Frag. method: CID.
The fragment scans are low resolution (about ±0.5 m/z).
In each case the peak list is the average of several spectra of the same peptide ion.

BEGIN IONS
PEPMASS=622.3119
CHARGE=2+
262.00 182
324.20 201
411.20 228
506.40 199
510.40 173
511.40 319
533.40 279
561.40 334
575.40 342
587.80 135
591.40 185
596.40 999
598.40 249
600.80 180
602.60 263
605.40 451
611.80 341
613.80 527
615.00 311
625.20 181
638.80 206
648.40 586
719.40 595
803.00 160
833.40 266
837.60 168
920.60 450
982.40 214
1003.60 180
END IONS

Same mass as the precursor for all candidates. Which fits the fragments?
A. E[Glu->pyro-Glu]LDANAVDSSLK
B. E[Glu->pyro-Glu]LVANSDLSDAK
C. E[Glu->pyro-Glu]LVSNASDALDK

C, which is E[Glu->pyro-Glu]LVSNASDALDK.

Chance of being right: 99%
Peak labels:
262.00 y2
561.40 y5
648.40 y6
719.40 y7
833.40 y8
920.60 y9
510.40 y10++
324.20 b3
411.20 b4
596.40 b6
982.40 b10
613.80 precursor-H2O++